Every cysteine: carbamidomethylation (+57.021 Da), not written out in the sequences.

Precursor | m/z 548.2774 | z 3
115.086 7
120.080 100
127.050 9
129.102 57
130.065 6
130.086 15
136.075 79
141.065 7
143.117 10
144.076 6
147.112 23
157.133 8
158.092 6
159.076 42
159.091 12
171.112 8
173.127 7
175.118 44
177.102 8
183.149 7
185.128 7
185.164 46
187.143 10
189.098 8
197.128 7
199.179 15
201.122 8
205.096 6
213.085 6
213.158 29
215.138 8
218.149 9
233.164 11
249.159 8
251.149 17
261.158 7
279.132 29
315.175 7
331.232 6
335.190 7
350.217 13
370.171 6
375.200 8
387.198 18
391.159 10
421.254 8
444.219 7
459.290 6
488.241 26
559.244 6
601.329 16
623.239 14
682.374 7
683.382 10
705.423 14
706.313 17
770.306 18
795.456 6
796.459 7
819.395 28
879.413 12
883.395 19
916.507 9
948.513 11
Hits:
1. LHVAIDDDYLTPDR	90%
Modified residues: none | Formula: C72H111N19O25 | Monoisotopic mass: 1641.7999 Da | Mass error: +6.4 ppm | Cleavages seen: 8 of 13 | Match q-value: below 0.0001 | Protein's organism: Phaeodactylum tricornutum | Observed mass: 1641.810 Da | Order not shown by the fragments: L1-H2, I5-D8, P12-D13
Assignments:
ion	m/z
y1	175.118
y3	387.198
y4	488.241
y5	601.329
b2	251.149
b3	350.217
b4	421.254
b8	879.413
y1-NH3	158.092
y3-NH3	370.171
Y immonium	136.075

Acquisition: Sample origin: Phaeodactylum tricornutum. Cleaved with trypsin. Instrument = Q Exactive Plus.